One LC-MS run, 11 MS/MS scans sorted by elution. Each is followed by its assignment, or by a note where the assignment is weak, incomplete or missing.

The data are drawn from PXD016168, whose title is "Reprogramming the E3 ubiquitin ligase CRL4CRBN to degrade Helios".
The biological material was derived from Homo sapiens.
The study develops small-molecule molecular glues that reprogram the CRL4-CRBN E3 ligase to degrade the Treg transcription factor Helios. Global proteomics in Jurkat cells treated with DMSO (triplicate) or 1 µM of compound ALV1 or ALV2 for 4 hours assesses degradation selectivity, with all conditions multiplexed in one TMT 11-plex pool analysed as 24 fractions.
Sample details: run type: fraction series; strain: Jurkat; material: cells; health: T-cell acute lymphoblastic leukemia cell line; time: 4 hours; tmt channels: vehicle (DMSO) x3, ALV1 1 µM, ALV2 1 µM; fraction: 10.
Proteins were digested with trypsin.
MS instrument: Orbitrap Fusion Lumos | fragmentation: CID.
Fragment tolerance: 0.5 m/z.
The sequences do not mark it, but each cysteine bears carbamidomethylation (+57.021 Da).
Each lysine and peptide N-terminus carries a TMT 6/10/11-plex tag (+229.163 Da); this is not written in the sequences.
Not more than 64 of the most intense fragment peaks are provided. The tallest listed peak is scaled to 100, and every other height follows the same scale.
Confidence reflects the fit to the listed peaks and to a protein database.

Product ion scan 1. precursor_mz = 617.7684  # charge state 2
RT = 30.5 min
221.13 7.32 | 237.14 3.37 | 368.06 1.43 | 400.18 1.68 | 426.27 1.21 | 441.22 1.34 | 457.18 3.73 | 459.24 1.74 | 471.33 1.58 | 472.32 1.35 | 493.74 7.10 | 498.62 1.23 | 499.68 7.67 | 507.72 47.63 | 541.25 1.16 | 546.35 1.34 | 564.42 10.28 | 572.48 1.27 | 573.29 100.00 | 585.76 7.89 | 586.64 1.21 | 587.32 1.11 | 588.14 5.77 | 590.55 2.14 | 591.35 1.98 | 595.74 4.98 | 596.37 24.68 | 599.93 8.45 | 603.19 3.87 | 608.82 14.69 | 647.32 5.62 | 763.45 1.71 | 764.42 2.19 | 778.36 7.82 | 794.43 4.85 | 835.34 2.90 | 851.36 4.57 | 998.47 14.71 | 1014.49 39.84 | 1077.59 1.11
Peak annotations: 221.13 is y2, 459.24 is b2, 588.14 is y5, 608.82 is prec-H2O^2, 647.32 is b4, 794.43 is b5, 851.36 is b6, 1014.49 is b7
Peptide call: DNSTM(+15.99)GYMA 60% or DNSTMGYM(+15.99)A 35%
The doubt is over which residue is modified.

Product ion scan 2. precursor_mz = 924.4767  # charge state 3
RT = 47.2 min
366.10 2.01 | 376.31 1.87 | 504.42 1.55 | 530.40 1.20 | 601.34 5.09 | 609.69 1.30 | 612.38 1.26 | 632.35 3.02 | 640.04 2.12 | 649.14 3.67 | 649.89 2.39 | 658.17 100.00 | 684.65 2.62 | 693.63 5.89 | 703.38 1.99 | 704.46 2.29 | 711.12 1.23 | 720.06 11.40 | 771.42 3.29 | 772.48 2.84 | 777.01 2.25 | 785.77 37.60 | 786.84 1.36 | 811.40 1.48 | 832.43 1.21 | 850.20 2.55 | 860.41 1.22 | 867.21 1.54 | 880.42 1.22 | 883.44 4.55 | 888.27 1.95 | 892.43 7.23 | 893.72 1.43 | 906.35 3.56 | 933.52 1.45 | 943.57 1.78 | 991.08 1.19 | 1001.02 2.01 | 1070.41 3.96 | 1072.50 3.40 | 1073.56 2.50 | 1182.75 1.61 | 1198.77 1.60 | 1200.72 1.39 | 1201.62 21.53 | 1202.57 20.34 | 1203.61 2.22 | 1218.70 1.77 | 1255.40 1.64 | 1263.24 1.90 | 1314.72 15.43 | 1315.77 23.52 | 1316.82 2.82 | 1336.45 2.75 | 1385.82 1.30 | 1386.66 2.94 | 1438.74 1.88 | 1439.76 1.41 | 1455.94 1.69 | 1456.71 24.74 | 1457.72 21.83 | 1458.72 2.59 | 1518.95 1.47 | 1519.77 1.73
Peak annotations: 632.35 is y3, 658.17 is y10^2, 720.06 is b12-H2O^2, 771.42 is b5, 777.01 is y13-H2O^2, 785.77 is y13^2, 1001.02 is y17^2, 1070.41 is b19^2, 1072.50 is b8, 1073.56 is b8 isotope, 1201.62 is b9 or y9-NH3, 1315.77 is y10, 1316.82 is y10 isotope, 1386.66 is y11, 1456.71 is b12, 1457.72 is b12 isotope
Peptide call: ATQLQGDEEPSAPPTSTQ(+0.98)AQQK 90% or ATQLQGDEEPSAPPTSTQAQ(+0.98)QK 5%
The doubt is over which residue is modified.
Formula: C111[13C]8H193N29[15N]2O44

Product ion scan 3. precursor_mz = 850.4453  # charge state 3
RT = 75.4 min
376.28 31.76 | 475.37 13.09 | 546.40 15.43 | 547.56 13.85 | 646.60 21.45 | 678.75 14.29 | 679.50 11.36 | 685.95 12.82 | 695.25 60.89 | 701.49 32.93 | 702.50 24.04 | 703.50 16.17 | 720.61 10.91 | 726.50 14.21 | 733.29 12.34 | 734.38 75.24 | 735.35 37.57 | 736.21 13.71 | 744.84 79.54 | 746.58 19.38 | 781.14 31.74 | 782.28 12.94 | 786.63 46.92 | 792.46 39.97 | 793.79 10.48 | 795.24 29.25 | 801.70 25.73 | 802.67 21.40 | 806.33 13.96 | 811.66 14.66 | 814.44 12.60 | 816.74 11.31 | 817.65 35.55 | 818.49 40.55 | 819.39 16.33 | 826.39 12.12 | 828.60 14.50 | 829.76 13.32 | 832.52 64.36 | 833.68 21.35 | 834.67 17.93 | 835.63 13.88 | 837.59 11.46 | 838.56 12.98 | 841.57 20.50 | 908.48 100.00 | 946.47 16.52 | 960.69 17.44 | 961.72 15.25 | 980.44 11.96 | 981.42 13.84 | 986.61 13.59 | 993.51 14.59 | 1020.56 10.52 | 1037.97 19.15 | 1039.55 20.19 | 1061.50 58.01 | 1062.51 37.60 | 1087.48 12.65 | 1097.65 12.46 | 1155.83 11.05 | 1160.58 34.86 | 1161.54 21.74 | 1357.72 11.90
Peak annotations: 376.28 is y1, 475.37 is y2, 546.40 is y3, 646.60 is y10^2, 695.25 is y11^2, 726.50 is b11^2, 734.38 is b4, 735.35 is b4 isotope, 744.84 is y12^2, 746.58 is y5, 795.24 is b12^2, 908.48 is y15^2, 946.47 is b6, 960.69 is y7, 1037.97 is b17^2, 1061.50 is b7, 1062.51 is b7 isotope, 1087.48 is b18^2, 1097.65 is y8, 1160.58 is b8, 1161.54 is b8 isotope
Peptide call: MEEDPDDVPHGHITSLAVK as its M+1 isotope 99%
Formula: C105[13C]8H180N26[15N]2O36S

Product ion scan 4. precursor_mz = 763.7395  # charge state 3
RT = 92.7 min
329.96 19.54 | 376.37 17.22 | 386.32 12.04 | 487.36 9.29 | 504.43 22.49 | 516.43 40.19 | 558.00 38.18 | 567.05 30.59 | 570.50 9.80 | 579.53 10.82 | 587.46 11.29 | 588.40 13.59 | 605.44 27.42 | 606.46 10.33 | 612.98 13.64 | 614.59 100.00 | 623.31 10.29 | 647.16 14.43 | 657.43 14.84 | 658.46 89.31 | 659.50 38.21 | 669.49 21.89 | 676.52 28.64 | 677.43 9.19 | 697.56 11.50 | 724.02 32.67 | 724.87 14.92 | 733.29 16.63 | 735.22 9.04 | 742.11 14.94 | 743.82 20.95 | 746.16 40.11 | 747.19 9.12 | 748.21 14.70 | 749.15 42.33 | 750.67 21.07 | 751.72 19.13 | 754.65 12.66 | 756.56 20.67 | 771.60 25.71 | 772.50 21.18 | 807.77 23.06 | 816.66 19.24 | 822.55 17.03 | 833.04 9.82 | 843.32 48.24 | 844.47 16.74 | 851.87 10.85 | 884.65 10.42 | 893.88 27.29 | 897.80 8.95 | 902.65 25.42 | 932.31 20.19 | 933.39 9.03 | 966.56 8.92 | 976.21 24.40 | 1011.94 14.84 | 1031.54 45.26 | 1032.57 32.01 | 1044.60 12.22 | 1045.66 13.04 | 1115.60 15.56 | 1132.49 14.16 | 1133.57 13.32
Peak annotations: none
Peptide call: not identified

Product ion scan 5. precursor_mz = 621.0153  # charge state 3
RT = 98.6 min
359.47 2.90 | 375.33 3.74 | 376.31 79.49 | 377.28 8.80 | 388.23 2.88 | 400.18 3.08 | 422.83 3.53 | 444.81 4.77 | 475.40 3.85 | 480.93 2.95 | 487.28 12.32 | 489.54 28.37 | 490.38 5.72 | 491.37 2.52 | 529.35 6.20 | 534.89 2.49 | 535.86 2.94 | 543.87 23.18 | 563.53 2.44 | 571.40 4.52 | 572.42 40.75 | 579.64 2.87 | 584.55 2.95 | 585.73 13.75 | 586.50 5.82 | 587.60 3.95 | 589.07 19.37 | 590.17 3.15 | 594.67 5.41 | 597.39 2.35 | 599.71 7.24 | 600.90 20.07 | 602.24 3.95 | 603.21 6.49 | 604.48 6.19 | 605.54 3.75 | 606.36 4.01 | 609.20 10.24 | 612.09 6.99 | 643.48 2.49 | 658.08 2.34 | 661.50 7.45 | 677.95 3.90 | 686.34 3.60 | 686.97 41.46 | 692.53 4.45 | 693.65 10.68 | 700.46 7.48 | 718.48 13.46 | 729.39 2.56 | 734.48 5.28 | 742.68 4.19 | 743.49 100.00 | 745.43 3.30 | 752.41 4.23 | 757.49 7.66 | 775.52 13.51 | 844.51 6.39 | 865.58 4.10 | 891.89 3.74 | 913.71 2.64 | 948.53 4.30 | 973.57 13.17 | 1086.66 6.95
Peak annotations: 376.31 is y1, 377.28 is y1 isotope, 444.81 is y7^2, 487.28 is b7^2, 489.54 is y2, 490.38 is y2 isotope, 529.35 is b3, 543.87 is b8^2, 572.42 is b9^2, 600.90 is b10^2, 643.48 is y4-H2O, 661.50 is y4, 686.97 is b12^2, 700.46 is y5-H2O, 718.48 is y5, 743.49 is b13^2, 745.43 is b5, 757.49 is y6-H2O, 775.52 is y6, 844.51 is b6, 973.57 is b7, 1086.66 is b8
Peptide call: EAVSEVELGGN(+0.98)GLK 95%
Formula: C75[13C]8H139N17[15N]2O28

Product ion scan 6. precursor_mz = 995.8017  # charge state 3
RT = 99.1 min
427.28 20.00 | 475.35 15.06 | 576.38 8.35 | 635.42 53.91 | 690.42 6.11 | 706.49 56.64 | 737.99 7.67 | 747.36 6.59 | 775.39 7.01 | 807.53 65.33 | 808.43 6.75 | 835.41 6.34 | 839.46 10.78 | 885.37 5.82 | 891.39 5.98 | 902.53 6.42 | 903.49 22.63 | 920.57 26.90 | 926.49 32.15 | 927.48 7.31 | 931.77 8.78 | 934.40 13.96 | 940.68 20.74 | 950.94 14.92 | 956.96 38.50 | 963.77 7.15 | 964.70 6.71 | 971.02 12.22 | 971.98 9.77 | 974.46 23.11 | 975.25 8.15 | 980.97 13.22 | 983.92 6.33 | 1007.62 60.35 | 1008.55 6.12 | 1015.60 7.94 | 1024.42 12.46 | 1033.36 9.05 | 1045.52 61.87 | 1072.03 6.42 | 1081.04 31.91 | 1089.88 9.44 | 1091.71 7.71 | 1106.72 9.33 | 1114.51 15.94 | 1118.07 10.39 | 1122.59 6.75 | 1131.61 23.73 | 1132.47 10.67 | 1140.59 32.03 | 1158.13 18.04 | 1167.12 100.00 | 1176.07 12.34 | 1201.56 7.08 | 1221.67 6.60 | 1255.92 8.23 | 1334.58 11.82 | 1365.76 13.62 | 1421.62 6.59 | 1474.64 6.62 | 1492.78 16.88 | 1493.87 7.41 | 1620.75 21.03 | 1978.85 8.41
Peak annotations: 475.35 is y2, 635.42 is y3, 706.49 is y4, 737.99 is b13-H2O^2, 775.39 is b5, 807.53 is y5, 808.43 is y5 isotope, 839.46 is b15^2, 885.37 is b6-H2O, 902.53 is y6-H2O, 903.49 is b6, 920.57 is y6, 940.68 is b17^2, 971.02 is y17^2, 974.46 is b7, 980.97 is b18-H2O^2, 1007.62 is y7, 1008.55 is y7 isotope, 1024.42 is b19-H2O^2, 1033.36 is b19^2 or y19-H2O^2, 1045.52 is b8, 1081.04 is b20-H2O^2, 1089.88 is b20^2, 1106.72 is y8, 1114.51 is b9-H2O, 1131.61 is b21-H2O^2, 1140.59 is b21^2, 1167.12 is b22-H2O^2, 1176.07 is b22^2, 1201.56 is b10-H2O, 1221.67 is y9, 1255.92 is b23^2, 1334.58 is b11, 1365.76 is y11, 1421.62 is b12, 1474.64 is b13-H2O, 1492.78 is b13, 1620.75 is b14, 1978.85 is b18
Peptide call: GGSY(+79.97)TQAASSDSAQGSDVSLTACKV 70% or GGS(+79.97)YTQAASSDSAQGSDVSLTACKV 25%
The doubt is over which residue is modified.

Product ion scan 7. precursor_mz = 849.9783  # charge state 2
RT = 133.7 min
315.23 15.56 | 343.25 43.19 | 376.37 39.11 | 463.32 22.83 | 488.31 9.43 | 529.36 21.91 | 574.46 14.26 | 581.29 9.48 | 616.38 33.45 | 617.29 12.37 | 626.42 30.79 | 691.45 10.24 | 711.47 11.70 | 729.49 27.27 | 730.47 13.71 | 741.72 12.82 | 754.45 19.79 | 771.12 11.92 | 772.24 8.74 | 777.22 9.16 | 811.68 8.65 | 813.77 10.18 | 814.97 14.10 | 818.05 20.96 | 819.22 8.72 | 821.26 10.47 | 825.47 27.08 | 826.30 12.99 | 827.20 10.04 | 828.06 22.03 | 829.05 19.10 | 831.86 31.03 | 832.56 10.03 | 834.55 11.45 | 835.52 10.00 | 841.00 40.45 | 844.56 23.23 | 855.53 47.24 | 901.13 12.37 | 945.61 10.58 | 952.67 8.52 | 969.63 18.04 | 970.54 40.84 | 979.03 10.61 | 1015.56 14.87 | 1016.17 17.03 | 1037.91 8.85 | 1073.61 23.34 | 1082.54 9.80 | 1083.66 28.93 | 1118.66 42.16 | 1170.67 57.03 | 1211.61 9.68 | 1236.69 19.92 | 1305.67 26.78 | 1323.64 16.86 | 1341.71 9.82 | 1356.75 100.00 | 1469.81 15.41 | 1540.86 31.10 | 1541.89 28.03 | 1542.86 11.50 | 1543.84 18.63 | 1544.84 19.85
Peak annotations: 315.23 is a1, 343.25 is b1, 376.37 is y1, 463.32 is y2, 529.36 is b2, 616.38 is b3, 617.29 is b3 isotope, 626.42 is y3, 711.47 is b4-H2O, 729.49 is b4, 730.47 is b4 isotope, 754.45 is y4, 841.00 is prec-H2O^2, 844.56 is b5, 855.53 is y5, 945.61 is b6, 970.54 is y6, 1073.61 is b7, 1083.66 is y7, 1170.67 is y8, 1236.69 is b8, 1305.67 is b9-H2O, 1323.64 is b9, 1356.75 is y9
Peptide call: IWSLDTQYSK 99%
Formula: C73[13C]8H125N15[15N]2O22

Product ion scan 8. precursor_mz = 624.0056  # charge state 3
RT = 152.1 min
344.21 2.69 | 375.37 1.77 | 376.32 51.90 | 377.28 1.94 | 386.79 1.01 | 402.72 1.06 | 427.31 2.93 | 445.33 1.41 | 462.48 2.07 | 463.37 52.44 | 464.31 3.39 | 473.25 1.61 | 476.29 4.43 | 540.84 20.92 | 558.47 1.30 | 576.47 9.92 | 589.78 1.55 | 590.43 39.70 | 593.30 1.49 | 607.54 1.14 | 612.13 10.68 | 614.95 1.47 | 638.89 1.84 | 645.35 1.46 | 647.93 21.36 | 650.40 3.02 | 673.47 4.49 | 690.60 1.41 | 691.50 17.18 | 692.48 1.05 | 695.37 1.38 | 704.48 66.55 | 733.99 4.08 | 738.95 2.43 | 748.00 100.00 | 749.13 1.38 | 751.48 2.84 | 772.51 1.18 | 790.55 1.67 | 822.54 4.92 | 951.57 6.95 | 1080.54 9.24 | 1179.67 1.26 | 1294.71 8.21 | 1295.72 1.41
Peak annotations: 376.32 is y1, 377.28 is y1 isotope, 463.37 is y2, 476.29 is b6^2, 540.84 is b7^2, 576.47 is y3, 590.43 is b8^2, 647.93 is b9^2, 650.40 is b3, 673.47 is y4-H2O, 691.50 is y4, 692.48 is y4 isotope, 738.95 is b11-H2O^2, 748.00 is b11^2, 751.48 is b4, 822.54 is b5, 951.57 is b6, 1080.54 is b7, 1179.67 is b8, 1294.71 is b9, 1295.72 is b9 isotope
Peptide call: SFWTAEEVDLSK 99%
Formula: C80[13C]8H134N16[15N]2O26

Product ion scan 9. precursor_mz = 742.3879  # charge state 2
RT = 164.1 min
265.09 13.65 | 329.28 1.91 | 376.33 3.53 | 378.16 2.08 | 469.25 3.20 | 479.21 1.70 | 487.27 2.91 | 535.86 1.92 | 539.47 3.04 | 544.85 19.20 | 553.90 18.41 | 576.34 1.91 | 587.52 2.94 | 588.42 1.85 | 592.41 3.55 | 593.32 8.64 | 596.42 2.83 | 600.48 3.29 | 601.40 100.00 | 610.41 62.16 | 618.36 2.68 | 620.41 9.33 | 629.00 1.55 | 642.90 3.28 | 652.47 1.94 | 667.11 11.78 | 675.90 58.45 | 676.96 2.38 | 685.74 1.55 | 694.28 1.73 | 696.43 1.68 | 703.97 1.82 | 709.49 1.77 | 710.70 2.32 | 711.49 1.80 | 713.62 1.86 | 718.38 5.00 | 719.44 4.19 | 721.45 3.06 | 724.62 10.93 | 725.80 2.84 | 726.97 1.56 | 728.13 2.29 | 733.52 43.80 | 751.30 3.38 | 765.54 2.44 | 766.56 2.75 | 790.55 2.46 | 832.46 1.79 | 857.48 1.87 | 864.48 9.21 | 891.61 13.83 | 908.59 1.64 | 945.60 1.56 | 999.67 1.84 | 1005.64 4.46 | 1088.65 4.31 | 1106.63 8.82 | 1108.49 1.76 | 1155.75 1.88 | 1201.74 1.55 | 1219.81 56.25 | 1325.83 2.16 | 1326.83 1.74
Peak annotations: 265.09 is y2, 378.16 is y3, 592.41 is a3, 593.32 is y5, 620.41 is b3, 751.30 is y7, 790.55 is b5, 864.48 is y8, 891.61 is b6, 1005.64 is b7, 1088.65 is b8-H2O, 1106.63 is b8, 1201.74 is b9-H2O, 1219.81 is b9
Peptide call: YNILGTNTIMD 99%
Formula: C62[13C]4H107N14[15N]O21S

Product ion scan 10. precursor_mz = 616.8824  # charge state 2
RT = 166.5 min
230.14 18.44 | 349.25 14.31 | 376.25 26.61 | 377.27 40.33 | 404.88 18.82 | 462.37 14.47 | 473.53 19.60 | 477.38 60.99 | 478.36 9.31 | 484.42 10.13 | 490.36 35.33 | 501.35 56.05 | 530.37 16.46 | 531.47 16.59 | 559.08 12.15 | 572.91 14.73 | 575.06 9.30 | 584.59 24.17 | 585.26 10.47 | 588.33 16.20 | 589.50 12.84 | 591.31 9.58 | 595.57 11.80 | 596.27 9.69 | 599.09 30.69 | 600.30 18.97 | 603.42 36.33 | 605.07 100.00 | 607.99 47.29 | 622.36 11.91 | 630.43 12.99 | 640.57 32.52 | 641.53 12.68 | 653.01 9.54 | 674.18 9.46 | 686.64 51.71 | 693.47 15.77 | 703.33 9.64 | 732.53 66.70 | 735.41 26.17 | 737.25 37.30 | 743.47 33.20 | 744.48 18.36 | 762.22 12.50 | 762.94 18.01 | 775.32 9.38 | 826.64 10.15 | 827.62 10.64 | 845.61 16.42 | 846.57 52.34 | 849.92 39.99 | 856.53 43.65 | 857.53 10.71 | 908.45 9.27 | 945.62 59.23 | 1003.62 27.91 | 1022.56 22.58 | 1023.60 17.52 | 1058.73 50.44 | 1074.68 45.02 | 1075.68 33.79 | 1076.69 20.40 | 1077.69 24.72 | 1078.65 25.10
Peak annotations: 349.25 is a1, 377.27 is b1, 462.37 is a2, 490.36 is b2, 501.35 is y4, 603.42 is b3, 607.99 is prec-H2O^2, 630.43 is y5, 732.53 is b4, 743.47 is y6, 744.48 is y6 isotope, 846.57 is b5, 856.53 is y7, 857.53 is y7 isotope, 945.62 is b6, 1058.73 is b7
Peptide call: FLIQ(+0.98)NVLR 99%
Formula: C55[13C]4H98N13[15N]O14

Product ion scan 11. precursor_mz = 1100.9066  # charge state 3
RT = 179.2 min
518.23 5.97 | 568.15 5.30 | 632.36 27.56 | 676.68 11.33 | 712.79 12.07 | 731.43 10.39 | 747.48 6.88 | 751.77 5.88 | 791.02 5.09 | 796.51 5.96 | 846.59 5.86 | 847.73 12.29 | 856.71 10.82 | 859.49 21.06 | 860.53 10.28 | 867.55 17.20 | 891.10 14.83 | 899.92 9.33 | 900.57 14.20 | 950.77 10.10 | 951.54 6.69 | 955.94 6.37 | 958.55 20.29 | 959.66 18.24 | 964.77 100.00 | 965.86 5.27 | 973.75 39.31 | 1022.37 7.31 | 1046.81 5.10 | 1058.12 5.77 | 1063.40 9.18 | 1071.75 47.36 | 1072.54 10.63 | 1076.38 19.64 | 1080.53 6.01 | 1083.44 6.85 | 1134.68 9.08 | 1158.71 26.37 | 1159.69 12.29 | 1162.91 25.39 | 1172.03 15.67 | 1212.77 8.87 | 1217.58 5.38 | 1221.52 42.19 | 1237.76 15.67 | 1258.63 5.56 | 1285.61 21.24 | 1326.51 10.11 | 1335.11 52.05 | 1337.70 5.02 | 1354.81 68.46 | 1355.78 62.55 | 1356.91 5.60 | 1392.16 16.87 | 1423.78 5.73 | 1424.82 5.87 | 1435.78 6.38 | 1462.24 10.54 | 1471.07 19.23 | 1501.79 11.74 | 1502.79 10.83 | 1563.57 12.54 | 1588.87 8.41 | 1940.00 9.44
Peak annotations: 568.15 is b9^2, 632.36 is y6, 712.79 is b12^2, 731.43 is y7, 751.77 is y14^2, 796.51 is b5, 859.49 is y8, 860.53 is y8 isotope, 867.55 is b6, 900.57 is b16^2, 958.55 is y9, 973.75 is b17^2, 1071.75 is y10, 1134.68 is b9, 1158.71 is y11, 1159.69 is y11 isotope, 1172.03 is b21^2, 1212.77 is b22-H2O^2, 1217.58 is y24^2, 1221.52 is b22^2, 1285.61 is b23^2, 1326.51 is b24-H2O^2, 1335.11 is b24^2, 1337.70 is y13-NH3, 1354.81 is y13, 1355.78 is y13 isotope, 1392.16 is b25^2, 1423.78 is b12, 1424.82 is b12 isotope, 1435.78 is b26^2, 1462.24 is b27-H2O^2, 1501.79 is y14, 1502.79 is y14 isotope, 1588.87 is y15
Peptide call: NDHSLAPAVFAASSN(+0.98)SFPVSIVQVNSAGQR 75% or NDHSLAPAVFAASSNSFPVSIVQVNSAGQR as its M+1 isotope 10%
The extra dalton could be deamidation or an isotope peak.